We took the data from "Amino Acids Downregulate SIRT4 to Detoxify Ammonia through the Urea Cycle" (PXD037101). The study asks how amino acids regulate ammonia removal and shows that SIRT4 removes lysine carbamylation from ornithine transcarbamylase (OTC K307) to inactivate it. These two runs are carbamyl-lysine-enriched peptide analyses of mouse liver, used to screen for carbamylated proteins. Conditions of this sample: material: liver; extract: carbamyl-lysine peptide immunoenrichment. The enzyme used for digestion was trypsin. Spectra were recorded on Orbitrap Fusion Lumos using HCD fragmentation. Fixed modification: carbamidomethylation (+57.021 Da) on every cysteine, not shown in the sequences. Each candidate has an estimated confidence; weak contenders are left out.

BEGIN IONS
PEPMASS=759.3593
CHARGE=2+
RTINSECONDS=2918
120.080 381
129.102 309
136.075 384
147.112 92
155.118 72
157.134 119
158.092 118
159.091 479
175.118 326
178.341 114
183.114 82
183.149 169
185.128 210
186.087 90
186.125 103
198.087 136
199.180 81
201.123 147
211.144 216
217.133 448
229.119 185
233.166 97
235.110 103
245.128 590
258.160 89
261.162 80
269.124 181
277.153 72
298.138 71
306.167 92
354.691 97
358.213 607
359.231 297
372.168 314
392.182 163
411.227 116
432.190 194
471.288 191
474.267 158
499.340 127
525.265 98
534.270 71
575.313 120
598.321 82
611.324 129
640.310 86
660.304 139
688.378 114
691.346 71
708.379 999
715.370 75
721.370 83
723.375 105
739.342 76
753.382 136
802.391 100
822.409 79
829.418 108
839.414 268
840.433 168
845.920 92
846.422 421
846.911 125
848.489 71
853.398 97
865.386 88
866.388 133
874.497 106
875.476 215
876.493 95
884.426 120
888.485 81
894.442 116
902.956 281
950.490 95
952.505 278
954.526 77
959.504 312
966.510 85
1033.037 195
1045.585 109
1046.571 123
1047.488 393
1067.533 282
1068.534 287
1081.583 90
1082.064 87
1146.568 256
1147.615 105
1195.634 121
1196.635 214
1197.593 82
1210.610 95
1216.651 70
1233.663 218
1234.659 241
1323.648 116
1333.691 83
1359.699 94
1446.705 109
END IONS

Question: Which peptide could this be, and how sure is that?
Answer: NAWVYMLDNYTK, 0.99

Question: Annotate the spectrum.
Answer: 147.112 is y1 | 411.227 is y3 | 525.265 is y4 | 640.310 is y5 | 753.382 is y6 | 884.426 is y7 | 1047.488 is y8 | 1146.568 is y9 | 186.087 is b2 | 372.168 is b3 | 129.102 is y1-H2O | 158.092 is a2 | 136.075 is immonium Y | 159.091 is immonium W

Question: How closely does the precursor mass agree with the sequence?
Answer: Computed m/z 759.3583, giving +1.3 ppm error.

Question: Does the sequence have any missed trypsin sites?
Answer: No missed sites.